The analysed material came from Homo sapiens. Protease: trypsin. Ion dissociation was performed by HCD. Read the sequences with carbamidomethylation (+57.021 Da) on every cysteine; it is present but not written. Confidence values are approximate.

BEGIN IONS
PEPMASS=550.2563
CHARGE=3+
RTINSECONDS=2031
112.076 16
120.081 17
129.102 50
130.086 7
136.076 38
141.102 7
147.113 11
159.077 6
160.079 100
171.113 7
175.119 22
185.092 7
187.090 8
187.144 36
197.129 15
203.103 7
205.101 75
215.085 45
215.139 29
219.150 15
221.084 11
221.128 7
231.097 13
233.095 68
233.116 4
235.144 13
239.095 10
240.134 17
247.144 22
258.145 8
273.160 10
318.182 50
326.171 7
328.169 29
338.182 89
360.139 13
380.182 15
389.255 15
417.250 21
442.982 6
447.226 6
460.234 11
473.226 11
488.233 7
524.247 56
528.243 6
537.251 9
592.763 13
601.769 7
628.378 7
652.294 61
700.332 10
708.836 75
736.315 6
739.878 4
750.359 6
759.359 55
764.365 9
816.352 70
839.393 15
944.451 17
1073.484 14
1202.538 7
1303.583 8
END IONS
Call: MTITEQ(+0.98)KYEGEYR
Confidence: confident, 99%
Lower-ranked matches: none
PTMs: deamidation on Q6
Calculated mass: 1647.7450 Da
Explained intensity: 67%
Bond coverage: 10 of 12
From protein: ATP-binding cassette sub-family D member 3 (ABCD3, P28288)
Species: Homo sapiens
Observed mass: 1647.747 Da
Order not fixed by the main ion series: Y8-E9, G10-E11
Annotated peaks: y2 (338.18); a2 (205.10); y11²⁺ (708.84); y6 (816.35); b2 (233.10); y10²⁺ (652.29); y4 (524.25); y12²⁺ (759.36); a3 (318.18); b2-H2O (215.09); immonium Y (136.08); int(TI-CO) (187.14); int(TI) (215.14); b3-H2O (328.17); y1 (175.12); y7 (944.45); int(TI-H2O) (197.13); y8 (1073.48); int(TEQ(+0.98)) (360.14); int(TE) (231.10); y9-H2O²⁺ (592.76); int(ITEQ(+0.98)) (473.23); y8²⁺ (537.25); int(Q(+0.98)K) (258.15); y10 (1303.58); y9 (1202.54); y9²⁺ (601.77); int(TE-CO) (203.10); int(TEQ(+0.98)K) (488.23); b4 (447.23); y12-H2O²⁺ (750.36); y8-H2O²⁺ (528.24)